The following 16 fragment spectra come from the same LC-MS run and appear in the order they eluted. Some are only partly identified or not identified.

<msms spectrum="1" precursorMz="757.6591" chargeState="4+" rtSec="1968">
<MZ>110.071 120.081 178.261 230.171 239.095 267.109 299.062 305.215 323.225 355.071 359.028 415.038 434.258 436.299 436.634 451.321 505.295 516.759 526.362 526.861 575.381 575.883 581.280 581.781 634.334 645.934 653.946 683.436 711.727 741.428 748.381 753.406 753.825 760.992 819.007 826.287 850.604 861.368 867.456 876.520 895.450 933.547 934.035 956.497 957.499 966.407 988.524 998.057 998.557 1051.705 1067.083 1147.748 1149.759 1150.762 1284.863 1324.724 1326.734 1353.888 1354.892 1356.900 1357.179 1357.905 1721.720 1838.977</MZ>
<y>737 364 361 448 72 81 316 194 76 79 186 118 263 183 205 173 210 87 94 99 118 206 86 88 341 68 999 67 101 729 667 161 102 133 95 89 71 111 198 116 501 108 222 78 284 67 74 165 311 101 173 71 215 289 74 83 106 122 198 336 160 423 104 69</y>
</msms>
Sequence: (+304.21)-EAENFHEDDDVDVRPAK(+304.21)K(+304.21) picked at isotope +1
Reliability: high
Modifications: a TMTpro tag on the N-terminus, a TMTpro tag on K17 and a TMTpro tag on K18
Taxon: Mus musculus
Observed mass: 3026.607 Da (M+1 peak)
Stretches of unproven order: V11-D12, V13-R14, P15-K17
Explained peaks:
immonium H 110.071
immonium F 120.081
internal HE 267.109
whole tag 305.215
b1+ 434.258
y6+++ 436.299
y6+++ isotope 436.634
y1+ 451.321
b2+ 505.295
b6++ 516.759
y4++ 526.362
y4++ isotope 526.861
b7++ 581.280
b7++ isotope 581.781
b3+ 634.334
y6++ 653.946
b4+ 748.381
b10++ 753.825
y8++ 760.992
a5+ 867.456
b5+ 895.450
y12++ 998.057
y12++ isotope 998.557
y4+ 1051.705

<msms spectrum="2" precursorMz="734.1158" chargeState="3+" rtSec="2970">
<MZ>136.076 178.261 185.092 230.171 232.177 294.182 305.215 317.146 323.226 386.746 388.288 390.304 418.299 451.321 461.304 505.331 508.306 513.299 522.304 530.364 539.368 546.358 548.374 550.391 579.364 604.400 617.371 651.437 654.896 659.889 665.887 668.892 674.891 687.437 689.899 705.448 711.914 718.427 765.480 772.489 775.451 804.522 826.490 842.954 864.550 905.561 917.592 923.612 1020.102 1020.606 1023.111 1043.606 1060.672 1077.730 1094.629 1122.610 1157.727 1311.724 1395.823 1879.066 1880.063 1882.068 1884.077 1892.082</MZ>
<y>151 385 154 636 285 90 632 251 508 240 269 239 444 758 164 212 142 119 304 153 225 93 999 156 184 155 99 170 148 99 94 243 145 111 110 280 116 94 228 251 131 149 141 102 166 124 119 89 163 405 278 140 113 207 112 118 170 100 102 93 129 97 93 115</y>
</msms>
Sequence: (+304.21)-LSVTVTGC(+57.02)PK(+304.21)PK(+304.21) picked at isotope +1
Reliability: high
Modifications: a TMTpro tag on the N-terminus, carbamidomethylation on C8, a TMTpro tag on K10 and a TMTpro tag on K12
Taxon: Mus musculus
Observed mass: 2199.326 Da (M+1 peak)
Stretches of unproven order: G7-C8, P9-K10
Explained peaks:
whole tag 305.215
a1+ 390.304
b1+ 418.299
y1+ 451.321
b2+ 505.331
y2-H2O+ 530.364
y4++ 539.368
y2+ 548.374
b3+ 604.400
b4-H2O+ 687.437
y7-NH3++ 689.899
b4+ 705.448
b5+ 804.522
b10++ 826.490
b6+ 905.561
y4+ 1077.730
b8+ 1122.610
y7+ 1395.823

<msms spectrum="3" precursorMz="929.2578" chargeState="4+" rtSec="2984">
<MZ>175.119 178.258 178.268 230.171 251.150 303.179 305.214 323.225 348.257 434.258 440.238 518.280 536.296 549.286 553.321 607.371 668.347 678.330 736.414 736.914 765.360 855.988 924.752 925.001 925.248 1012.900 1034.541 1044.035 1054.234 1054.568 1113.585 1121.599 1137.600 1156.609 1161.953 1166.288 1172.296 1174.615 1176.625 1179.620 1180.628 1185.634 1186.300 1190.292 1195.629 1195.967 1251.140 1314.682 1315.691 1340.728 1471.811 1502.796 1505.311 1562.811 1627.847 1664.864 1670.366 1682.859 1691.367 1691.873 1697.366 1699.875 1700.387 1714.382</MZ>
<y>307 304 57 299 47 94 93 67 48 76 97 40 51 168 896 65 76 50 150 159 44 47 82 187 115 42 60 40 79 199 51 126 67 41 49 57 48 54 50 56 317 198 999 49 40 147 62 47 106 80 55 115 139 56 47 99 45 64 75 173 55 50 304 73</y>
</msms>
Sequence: (+304.21)-EDESIRPFK(+304.21)VETSDEEIK(+304.21)DLHQR picked at isotope +1
Reliability: high
Modifications: a TMTpro tag on the N-terminus, a TMTpro tag on K9 and a TMTpro tag on K18
Taxon: Mus musculus
Observed mass: 3713.002 Da (M+1 peak)
Stretches of unproven order: I5-R6, P7-K9, V10-D14, I17-K18
Explained peaks:
y1+ 175.119
y2+ 303.179
whole tag 305.214
b1+ 434.258
y3+ 440.238
y4-NH3+ 536.296
b2+ 549.286
y4+ 553.321
y7++ 607.371
y5+ 668.347
b3+ 678.330
y9++ 736.414
y9++ isotope 736.914
b4+ 765.360
b9++ 855.988
p-NH3++++ 924.752
p-NH3++++ isotope 925.001
p-NH3++++ 2nd isotope 925.248
b6+ 1034.541
b19+++ 1054.234
b19+++ isotope 1054.568
b7-H2O+ 1113.585
b14++ 1121.599
y9+ 1471.811

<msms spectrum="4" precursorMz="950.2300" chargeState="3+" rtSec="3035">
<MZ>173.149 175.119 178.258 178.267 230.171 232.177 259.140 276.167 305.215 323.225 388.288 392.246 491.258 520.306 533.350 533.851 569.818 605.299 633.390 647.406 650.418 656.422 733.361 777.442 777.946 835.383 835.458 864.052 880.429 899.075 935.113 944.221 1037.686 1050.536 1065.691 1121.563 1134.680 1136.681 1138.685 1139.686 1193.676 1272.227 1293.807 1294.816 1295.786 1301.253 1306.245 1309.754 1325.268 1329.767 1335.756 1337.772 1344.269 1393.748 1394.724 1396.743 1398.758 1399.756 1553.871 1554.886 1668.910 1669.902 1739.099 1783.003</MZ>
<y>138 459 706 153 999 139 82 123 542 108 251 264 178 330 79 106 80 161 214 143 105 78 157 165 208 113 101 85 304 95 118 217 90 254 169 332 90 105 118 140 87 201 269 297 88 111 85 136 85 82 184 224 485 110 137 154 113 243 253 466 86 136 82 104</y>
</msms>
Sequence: (+304.21)-SQLK(+304.21)IDK(+304.21)AVAFQNSQTR picked at isotope +2
Reliability: high
Modifications: a TMTpro tag on the N-terminus, a TMTpro tag on K4 and a TMTpro tag on K7
Taxon: Mus musculus
Observed mass: 2847.668 Da (M+2 peak)
Stretches of unproven order: V9-A10, S14-Q15
Explained peaks:
y1+ 175.119
y2-NH3+ 259.140
y2+ 276.167
whole tag 305.215
b1+ 392.246
y4+ 491.258
b2+ 520.306
b4++ 533.350
b4++ isotope 533.851
y5+ 605.299
b3+ 633.390
b6++ 647.406
y6+ 733.361
y11++ 777.442
y11++ isotope 777.946
y7+ 880.429
b8++ 899.075
y9+ 1050.536
b4+ 1065.691
y10+ 1121.563
b6+ 1293.807
b6+ isotope 1294.816
y11+ 1553.871
y11+ isotope 1554.886
y12+ 1668.910
y12+ isotope 1669.902

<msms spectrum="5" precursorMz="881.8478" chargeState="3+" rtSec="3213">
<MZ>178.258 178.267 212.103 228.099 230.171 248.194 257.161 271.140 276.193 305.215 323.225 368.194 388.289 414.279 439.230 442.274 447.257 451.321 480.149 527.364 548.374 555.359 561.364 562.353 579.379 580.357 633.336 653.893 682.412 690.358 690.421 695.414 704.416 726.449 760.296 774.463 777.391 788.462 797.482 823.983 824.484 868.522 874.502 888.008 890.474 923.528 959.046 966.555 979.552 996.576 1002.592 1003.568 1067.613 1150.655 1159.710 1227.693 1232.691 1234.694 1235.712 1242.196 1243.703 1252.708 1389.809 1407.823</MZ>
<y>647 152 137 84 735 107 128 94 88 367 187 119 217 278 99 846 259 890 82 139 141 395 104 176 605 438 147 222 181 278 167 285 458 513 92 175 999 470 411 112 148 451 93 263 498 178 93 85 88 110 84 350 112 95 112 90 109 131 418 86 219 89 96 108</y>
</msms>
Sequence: (+304.21)-HLGK(+304.21)DFTPAAQAAFQK(+304.21) picked at isotope +1
Reliability: high
Modifications: a TMTpro tag on the N-terminus, a TMTpro tag on K4 and a TMTpro tag on K16
Observed mass: 2642.522 Da (M+1 peak)
Stretches of unproven order: G3-D5, P8-A9
Explained peaks:
internal AAQ 271.140
whole tag 305.215
internal PAAQ 368.194
a1+ 414.279
internal PAAQA 439.230
b1+ 442.274
y1+ 451.321
a2+ 527.364
b2+ 555.359
y2-H2O+ 561.364
y2-NH3+ 562.353
y2+ 579.379
b5++ 580.357
b6++ 653.893
b7-H2O++ 695.414
b7++ 704.416
y3+ 726.449
b9++ 788.462
y4+ 797.482
b10++ 823.983
b10++ isotope 824.484
y5+ 868.522
b11++ 888.008
b12++ 923.528
b13++ 959.046
y6-NH3+ 979.552
y6+ 996.576
y7+ 1067.613
b5+ 1159.710
y9+ 1235.712
b7-H2O+ 1389.809
b7+ 1407.823

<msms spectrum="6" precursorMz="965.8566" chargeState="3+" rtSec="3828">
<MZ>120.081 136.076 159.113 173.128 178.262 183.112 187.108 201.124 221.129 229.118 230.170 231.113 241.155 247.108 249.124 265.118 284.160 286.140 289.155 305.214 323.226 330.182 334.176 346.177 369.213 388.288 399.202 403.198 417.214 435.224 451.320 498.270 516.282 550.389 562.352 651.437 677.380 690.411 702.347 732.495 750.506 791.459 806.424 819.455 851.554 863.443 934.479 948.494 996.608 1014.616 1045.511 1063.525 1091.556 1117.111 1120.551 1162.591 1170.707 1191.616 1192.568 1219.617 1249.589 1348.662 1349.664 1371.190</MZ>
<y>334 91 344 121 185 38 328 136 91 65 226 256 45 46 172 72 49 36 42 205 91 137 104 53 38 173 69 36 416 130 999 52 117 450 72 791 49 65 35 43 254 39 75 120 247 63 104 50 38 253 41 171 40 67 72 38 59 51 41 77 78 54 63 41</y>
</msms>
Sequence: SVFTVEGAEK(+304.21)EDEGVYTVTVK(+304.21)
Reliability: high
Modifications: a TMTpro tag on K10 and a TMTpro tag on K21
Taxon: Mus musculus
Observed mass: 2894.548 Da
Stretches of unproven order: S1-V2, V5-E6, G7-E13, G14-V15
Explained peaks:
immonium F 120.081
immonium Y 136.076
a2+ 159.113
internal TV-CO 173.128
internal TV-H2O 183.112
b2+ 187.108
internal TV 201.124
internal FT-CO 221.129
internal VE 229.118
internal FT-H2O 231.113
internal YT-H2O 247.108
internal FT 249.124
internal YT 265.118
internal VEG 286.140
whole tag 305.214
b3+ 334.176
b4-H2O+ 417.214
b4+ 435.224
y1+ 451.320
b5-H2O+ 516.282
y2+ 550.389
internal EK(+304.21) 562.352
y3+ 651.437
internal K(+304.21)ED 677.380
internal GAEK(+304.21) 690.411
b7-H2O+ 702.347
y4-H2O+ 732.495
y4+ 750.506
internal EK(+304.21)ED 806.424
y5+ 851.554
y6-H2O+ 996.608
y6+ 1014.616
y15++ 1117.111
y8+ 1170.707

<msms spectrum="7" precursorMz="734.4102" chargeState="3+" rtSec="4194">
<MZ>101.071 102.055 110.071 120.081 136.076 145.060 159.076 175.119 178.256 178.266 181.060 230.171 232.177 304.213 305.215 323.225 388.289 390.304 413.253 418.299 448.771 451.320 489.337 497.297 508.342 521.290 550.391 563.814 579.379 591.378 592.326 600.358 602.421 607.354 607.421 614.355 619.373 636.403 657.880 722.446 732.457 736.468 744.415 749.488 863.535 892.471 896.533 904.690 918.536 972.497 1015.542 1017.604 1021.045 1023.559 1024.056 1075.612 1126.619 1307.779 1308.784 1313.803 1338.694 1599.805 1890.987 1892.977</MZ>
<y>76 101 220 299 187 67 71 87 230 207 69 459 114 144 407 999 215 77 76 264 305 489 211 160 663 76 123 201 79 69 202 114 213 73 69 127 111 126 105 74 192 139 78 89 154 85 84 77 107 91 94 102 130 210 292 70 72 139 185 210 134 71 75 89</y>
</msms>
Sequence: (+304.21)-LALFNPDVSW(+31.99)DRK(+304.21)
Reliability: fairly high
Modifications: a TMTpro tag on the N-terminus, dioxidation on W10 and a TMTpro tag on K13
Taxon: Mus musculus
Observed mass: 2200.209 Da
Stretches of unproven order: P6-D7, V8-W10
Explained peaks:
immonium F 120.081
y2++ 304.213
whole tag 305.215
a1+ 390.304
b1+ 418.299
y1+ 451.320
b2+ 489.337
y6++ 563.814
b3+ 602.421
y2+ 607.421
y3+ 722.446
b4+ 749.488
b5+ 863.535
y12++ 892.471
b7+ 1075.612
y6+ 1126.619
y8+ 1338.694
y10+ 1599.805

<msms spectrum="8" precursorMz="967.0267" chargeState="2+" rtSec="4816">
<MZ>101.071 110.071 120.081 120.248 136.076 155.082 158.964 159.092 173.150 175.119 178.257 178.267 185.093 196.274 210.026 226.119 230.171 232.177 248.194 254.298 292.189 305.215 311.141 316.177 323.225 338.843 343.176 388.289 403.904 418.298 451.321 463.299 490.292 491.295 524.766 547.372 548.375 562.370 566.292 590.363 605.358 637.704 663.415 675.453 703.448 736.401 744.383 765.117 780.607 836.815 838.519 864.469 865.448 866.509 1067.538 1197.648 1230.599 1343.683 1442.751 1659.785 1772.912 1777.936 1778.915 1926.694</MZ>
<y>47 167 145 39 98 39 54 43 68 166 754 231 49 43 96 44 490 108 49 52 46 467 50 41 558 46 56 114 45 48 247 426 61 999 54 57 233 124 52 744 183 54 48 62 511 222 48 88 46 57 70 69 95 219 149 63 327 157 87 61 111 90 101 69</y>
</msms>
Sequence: (+304.21)-WVIYTTEMN(-17.03)GK(+304.21)
Reliability: medium
Observed mass: 1932.039 Da
Explained peaks:
immonium Y 136.076
immonium W 159.092
whole tag 305.215
y1+ 451.321
a1+ 463.299
b1+ 491.295
a2+ 562.370
b2+ 590.363
y3+ 605.358
a3+ 675.453
b3+ 703.448
y4+ 736.401
a4+ 838.519
y5+ 865.448
b4+ 866.509
y7+ 1067.538
b7+ 1197.648
y8+ 1230.599
y9+ 1343.683
y10+ 1442.751

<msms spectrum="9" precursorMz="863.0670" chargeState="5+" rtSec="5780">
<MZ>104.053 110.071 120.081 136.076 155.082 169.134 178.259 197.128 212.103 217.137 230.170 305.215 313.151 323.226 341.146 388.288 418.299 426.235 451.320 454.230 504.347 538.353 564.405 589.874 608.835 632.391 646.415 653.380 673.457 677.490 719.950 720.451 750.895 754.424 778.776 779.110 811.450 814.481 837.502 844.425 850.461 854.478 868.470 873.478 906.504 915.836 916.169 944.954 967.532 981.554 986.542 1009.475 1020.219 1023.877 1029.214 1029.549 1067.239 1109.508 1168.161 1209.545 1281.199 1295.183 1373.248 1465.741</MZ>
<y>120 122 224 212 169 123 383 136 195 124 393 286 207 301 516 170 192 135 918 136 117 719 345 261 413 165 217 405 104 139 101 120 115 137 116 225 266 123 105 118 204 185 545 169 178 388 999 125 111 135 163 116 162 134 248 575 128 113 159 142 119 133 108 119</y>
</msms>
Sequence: (+304.21)-LVDK(+304.21)NIFSFYLNRDPEGQPGGELMLGGTDSK(+304.21) picked at isotope +1
Reliability: fairly high
Runners-up: (+304.21)-LVDK(+304.21)NIFSFYLN(+0.98)RDPEGQPGGELMLGGTDSK(+304.21) (very low)
Modifications: a TMTpro tag on the N-terminus, a TMTpro tag on K4 and a TMTpro tag on K31
Observed mass: 4310.299 Da (M+1 peak)
Stretches of unproven order: V2-D3, K4-N5, S8-D14, P15-Q18, P19-E22, L23-M24
Explained peaks (best match):
immonium M 104.053
immonium F 120.081
immonium Y 136.076
internal PGG 212.103
whole tag 305.215
internal PGGE 341.146
b1+ 418.299
y1+ 451.320
internal PGGEL 454.230
y2+ 538.353
b5++ 589.874
b3+ 632.391
b6++ 646.415
y3+ 653.380
b7++ 719.950
b7++ isotope 720.451
y4+ 754.424
b14+++ 778.776
b14+++ isotope 779.110
y5+ 811.450
y6-H2O+ 850.461
y6+ 868.470
b18+++ 915.836
b18+++ isotope 916.169
y7+ 981.554
b22+++ 1029.214
b22+++ isotope 1029.549
b18++ 1373.248

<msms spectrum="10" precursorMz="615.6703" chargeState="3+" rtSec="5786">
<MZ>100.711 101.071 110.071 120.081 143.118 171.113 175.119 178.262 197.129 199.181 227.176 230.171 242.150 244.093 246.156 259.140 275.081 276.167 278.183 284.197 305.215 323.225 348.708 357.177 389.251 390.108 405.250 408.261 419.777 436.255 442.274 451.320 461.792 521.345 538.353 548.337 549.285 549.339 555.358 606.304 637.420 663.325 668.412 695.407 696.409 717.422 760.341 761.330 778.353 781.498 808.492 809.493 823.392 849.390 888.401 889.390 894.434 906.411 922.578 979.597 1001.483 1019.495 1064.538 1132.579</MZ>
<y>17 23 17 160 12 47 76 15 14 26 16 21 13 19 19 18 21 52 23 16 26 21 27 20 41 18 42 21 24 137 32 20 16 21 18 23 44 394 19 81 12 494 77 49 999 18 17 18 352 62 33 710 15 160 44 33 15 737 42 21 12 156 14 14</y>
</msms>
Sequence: (+304.21)-M(+15.99)LFLLGADGGC(+57.02)ITR picked at isotope +1
Reliability: fairly high
Modifications: a TMTpro tag on the N-terminus, oxidation on M1 and carbamidomethylation on C11
Taxon: Mus musculus
Observed mass: 1843.989 Da (M+1 peak)
Stretches of unproven order: M1-F3
Explained peaks:
immonium F 120.081
internal LG-CO 143.118
internal LG 171.113
y1+ 175.119
internal LL-CO 199.181
internal LL 227.176
internal LGA 242.150
internal GAD 244.093
y2-NH3+ 259.140
internal GGC(+57.02) 275.081
y2+ 276.167
internal LLG 284.197
whole tag 305.215
internal LGAD 357.177
y3+ 389.251
internal DGGC(+57.02) 390.108
y4+ 549.285
y5+ 606.304
y6+ 663.325
y7-H2O+ 760.341
y7-NH3+ 761.330
y7+ 778.353
y8+ 849.390
y9-H2O+ 888.401
y9-NH3+ 889.390
y9+ 906.411
y10-H2O+ 1001.483
y10+ 1019.495
y11+ 1132.579

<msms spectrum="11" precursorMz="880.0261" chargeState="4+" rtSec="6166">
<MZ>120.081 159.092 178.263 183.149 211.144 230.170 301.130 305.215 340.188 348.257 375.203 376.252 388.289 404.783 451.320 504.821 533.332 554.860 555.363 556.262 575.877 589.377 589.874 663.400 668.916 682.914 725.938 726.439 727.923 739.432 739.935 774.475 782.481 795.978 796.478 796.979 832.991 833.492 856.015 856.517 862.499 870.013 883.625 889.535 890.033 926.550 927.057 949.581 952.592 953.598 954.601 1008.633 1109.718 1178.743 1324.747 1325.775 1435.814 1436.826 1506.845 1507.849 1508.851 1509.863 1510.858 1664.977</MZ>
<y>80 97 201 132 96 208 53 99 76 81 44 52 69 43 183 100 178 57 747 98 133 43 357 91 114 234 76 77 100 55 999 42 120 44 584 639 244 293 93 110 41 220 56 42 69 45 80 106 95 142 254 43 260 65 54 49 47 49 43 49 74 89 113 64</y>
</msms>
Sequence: (+304.21)-AK(+304.21)AEGLWNLFLPLETDPEK(+304.21)K(+304.21) picked at isotope +1
Reliability: high
Modifications: a TMTpro tag on the N-terminus, a TMTpro tag on K2, a TMTpro tag on K19 and a TMTpro tag on K20
Observed mass: 3516.075 Da (M+1 peak)
Stretches of unproven order: A3-E4, P12-L13, T15-D16, P17-E18
Explained peaks:
immonium F 120.081
immonium W 159.092
internal LP-CO 183.149
internal LP 211.144
internal WN 301.130
whole tag 305.215
internal PLE 340.188
a1+ 348.257
internal NLF 375.203
b1+ 376.252
b2++ 404.783
y1+ 451.320
b4++ 504.821
b5++ 533.332
y4++ 555.363
internal PLETD 556.262
b6++ 589.874
y6++ 663.400
b7++ 682.914
y7++ 727.923
b8++ 739.935
b9++ 796.478
b9++ isotope 796.979
y9++ 832.991
y9++ isotope 833.492
b10++ 870.013
y2+ 883.625
y10++ 889.535
y10++ isotope 890.033
b11++ 926.550
b11++ isotope 927.057
b4+ 1008.633
y4+ 1109.718
b6+ 1178.743
y7-H2O+ 1436.826
y9+ 1664.977

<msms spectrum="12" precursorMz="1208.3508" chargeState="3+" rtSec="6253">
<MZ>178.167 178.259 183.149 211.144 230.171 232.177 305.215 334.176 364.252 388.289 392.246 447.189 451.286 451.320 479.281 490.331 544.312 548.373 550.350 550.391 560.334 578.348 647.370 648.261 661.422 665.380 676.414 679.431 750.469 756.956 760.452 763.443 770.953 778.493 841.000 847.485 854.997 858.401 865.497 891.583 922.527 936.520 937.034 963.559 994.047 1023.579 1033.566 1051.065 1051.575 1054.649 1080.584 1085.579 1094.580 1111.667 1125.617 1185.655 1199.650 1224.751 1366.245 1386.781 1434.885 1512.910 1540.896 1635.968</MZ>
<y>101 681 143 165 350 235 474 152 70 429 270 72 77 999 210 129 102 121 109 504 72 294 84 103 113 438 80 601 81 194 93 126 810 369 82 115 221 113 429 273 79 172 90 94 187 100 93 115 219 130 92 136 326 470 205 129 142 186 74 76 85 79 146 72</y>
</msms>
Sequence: (+304.21)-SSVSLSWGK(+304.21)PAYDGGSPIIGYLVEVK(+304.21) picked at isotope +1
Reliability: high
Modifications: a TMTpro tag on the N-terminus, a TMTpro tag on K9 and a TMTpro tag on K26
Taxon: Mus musculus
Observed mass: 3622.031 Da (M+1 peak)
Stretches of unproven order: L5-S6, G8-K9, P10-A11, P17-I18
Explained peaks:
internal PI-CO 183.149
internal PI 211.144
whole tag 305.215
internal IGY 334.176
a1+ 364.252
b1+ 392.246
internal PAYD 447.189
a2+ 451.286
y1+ 451.320
b2+ 479.281
internal GK(+304.21) 490.331
internal PIIGY 544.312
a3+ 550.350
y2+ 550.391
b3-H2O+ 560.334
b3+ 578.348
b4-H2O+ 647.370
y3-H2O+ 661.422
b4+ 665.380
internal WGK(+304.21) 676.414
y3+ 679.431
b5-H2O+ 760.452
internal SWGK(+304.21) 763.443
b9++ 770.953
y4+ 778.493
b6-H2O+ 847.485
b11++ 854.997
b6+ 865.497
y5+ 891.583
b12++ 936.520
b13++ 994.047
a7+ 1023.579
b7-H2O+ 1033.566
b15++ 1051.065
b7+ 1051.575
y6+ 1054.649
b16-H2O++ 1085.579
b16++ 1094.580
y7+ 1111.667
b18++ 1199.650
y8+ 1224.751
b21++ 1366.245
y10+ 1434.885
a9+ 1512.910
b9+ 1540.896
y13+ 1635.968

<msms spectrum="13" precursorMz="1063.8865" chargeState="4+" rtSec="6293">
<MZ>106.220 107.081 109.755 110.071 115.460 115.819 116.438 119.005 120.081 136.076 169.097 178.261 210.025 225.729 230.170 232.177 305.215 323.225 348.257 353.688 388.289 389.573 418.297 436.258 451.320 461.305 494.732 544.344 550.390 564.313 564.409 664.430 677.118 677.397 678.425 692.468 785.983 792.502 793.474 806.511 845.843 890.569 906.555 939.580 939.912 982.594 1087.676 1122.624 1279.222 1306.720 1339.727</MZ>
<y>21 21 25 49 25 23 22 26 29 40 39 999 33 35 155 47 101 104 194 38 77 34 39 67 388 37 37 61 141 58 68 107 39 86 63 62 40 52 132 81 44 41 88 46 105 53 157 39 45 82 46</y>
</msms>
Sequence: (+304.21)-MQIFVK(+304.21)TLTGK(+304.21)TITLEVEPSDTIENVK(+304.21) picked at isotope +1
Reliability: fairly high
Modifications: a TMTpro tag on the N-terminus, a TMTpro tag on K6, a TMTpro tag on K11 and a TMTpro tag on K27
Observed mass: 4251.517 Da (M+1 peak)
Stretches of unproven order: F4-K6, T7-V17, P19-S20, D21-T22
Explained peaks:
immonium F 120.081
whole tag 305.215
b1+ 436.258
y1+ 451.320
y2+ 550.390
b2+ 564.313
y3+ 664.430
b3+ 677.397
b6++ 678.425
y4+ 793.474
y5+ 906.555
b17+++ 939.580
b17+++ isotope 939.912
b18+++ 982.594
y7+ 1122.624
y9+ 1306.720

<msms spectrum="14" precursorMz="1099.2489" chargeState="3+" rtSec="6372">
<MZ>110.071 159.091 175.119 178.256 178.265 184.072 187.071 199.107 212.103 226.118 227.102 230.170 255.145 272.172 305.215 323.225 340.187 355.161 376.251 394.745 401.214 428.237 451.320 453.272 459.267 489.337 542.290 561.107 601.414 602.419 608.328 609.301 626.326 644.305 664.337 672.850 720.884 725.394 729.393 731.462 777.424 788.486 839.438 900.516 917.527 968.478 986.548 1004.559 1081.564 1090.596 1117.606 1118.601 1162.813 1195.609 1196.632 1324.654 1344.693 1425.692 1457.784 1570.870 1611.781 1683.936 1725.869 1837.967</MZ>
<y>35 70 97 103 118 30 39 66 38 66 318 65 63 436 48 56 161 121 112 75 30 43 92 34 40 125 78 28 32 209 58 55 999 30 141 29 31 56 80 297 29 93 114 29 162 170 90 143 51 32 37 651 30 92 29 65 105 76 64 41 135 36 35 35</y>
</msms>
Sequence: (+304.21)-ALLEGESNPEILIWTENIENVPQEPR picked at isotope +1
Reliability: high
Modifications: a TMTpro tag on the N-terminus
Taxon: Mus musculus
Observed mass: 3294.725 Da (M+1 peak)
Stretches of unproven order: P9-E10, P22-Q23
Explained peaks:
immonium W 159.091
y1+ 175.119
internal EG 187.071
internal PE-CO 199.107
internal NP 212.103
internal PQ 226.118
internal PE 227.102
y2-NH3+ 255.145
y2+ 272.172
whole tag 305.215
internal PEI 340.187
internal PQE 355.161
b1+ 376.251
y3+ 401.214
internal PEIL 453.272
b2+ 489.337
b3+ 602.419
y5-NH3+ 609.301
y5+ 626.326
y6+ 725.394
b4+ 731.462
b5+ 788.486
y7+ 839.438
b6+ 917.527
y8+ 968.478
b7-H2O+ 986.548
b7+ 1004.559
y9+ 1081.564
b8+ 1118.601
y10+ 1195.609
y11+ 1324.654
b10+ 1344.693
y12+ 1425.692
b11+ 1457.784
b12+ 1570.870
y13+ 1611.781
b13+ 1683.936

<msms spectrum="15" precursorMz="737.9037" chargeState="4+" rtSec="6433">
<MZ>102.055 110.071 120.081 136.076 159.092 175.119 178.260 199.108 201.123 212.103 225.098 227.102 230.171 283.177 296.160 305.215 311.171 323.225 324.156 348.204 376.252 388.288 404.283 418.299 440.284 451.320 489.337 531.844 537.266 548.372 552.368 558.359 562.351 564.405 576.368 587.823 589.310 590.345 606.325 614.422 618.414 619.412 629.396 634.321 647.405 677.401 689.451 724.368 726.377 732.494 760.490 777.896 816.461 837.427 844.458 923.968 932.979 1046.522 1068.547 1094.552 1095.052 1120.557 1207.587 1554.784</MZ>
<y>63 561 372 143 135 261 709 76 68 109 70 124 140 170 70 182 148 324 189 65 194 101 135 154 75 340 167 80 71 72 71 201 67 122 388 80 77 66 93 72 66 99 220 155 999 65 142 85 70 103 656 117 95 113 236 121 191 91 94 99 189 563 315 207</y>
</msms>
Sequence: (+304.21)-ALSALPPEPGGVPLHSPWTFWLDR picked at isotope +1
Reliability: high
Modifications: a TMTpro tag on the N-terminus
Observed mass: 2947.586 Da (M+1 peak)
Stretches of unproven order: P6-E8, P9-V12, P13-H15, P17-W18, T19-F20, W21-D23
Explained peaks:
immonium E 102.055
immonium H 110.071
immonium F 120.081
immonium W 159.092
y1+ 175.119
internal PE-CO 199.108
internal LS 201.123
internal PGG 212.103
internal HS 225.098
internal PE 227.102
whole tag 305.215
internal PGGV 311.171
internal PPE 324.156
internal PLH 348.204
b1+ 376.252
b2+ 489.337
internal PEPGGV 537.266
a3+ 548.372
b3-H2O+ 558.359
b3+ 576.368
y4+ 589.310
a4+ 619.412
b4-H2O+ 629.396
b4+ 647.405
a5+ 732.494
b5+ 760.490
y12++ 777.896
y6+ 837.427
y16-H2O++ 923.968
y16++ 932.979
y19++ 1094.552
y19++ isotope 1095.052
y8+ 1120.557
y9+ 1207.587
y12+ 1554.784

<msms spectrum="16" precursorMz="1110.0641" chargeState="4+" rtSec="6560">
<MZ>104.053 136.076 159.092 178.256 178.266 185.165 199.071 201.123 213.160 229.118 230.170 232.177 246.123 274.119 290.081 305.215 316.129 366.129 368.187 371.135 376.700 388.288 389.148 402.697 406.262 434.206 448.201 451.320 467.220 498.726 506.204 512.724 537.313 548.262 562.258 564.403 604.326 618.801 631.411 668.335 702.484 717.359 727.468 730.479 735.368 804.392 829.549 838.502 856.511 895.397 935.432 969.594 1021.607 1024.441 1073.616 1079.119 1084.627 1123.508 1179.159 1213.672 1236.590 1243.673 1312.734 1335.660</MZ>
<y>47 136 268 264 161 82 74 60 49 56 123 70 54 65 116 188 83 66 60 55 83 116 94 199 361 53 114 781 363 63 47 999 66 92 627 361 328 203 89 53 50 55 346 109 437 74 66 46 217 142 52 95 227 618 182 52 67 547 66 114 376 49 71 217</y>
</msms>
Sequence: (+304.21)-M(+15.99)SEMC(+57.02)EVLVYDSWEAEDPTK(+304.21)VVEDIEYLK(+304.21) picked at isotope +1
Reliability: medium
Runners-up: (+304.21)-MSEM(+15.99)C(+57.02)EVLVYDSWEAEDPTK(+304.21)VVEDIEYLK(+304.21) picked at isotope +1 (very low)
Taxon: Mus musculus
Observed mass: 4436.227 Da (M+1 peak)
Explained peaks (best match):
immonium M 104.053
immonium Y 136.076
immonium W 159.092
whole tag 305.215
internal YDS 366.129
internal C(+57.02)EV 389.148
y1+ 451.320
y2+ 564.403
b3-CH4SO+ 604.326
internal PTK(+304.21) 631.411
y3+ 727.468
internal PTK(+304.21)V 730.479
b4-CH4SO+ 735.368
internal PTK(+304.21)VV 829.549
y4-H2O+ 838.502
y4+ 856.511
b5-CH4SO+ 895.397
y5+ 969.594
y12++ 1021.607
b6-CH4SO+ 1024.441
y13++ 1079.119
y6+ 1084.627
b7-CH4SO+ 1123.508
y15++ 1179.159
y7+ 1213.672
b8-CH4SO+ 1236.590
y16++ 1243.673
y8+ 1312.734
b9-CH4SO+ 1335.660

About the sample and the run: Sample origin: Mus musculus. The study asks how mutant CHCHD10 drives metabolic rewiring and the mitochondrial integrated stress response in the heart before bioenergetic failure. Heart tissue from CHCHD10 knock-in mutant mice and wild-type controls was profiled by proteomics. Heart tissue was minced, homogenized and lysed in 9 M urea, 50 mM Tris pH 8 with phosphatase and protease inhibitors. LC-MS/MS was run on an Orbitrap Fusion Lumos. Protease used: trypsin. Setup: Orbitrap Fusion Lumos, HCD.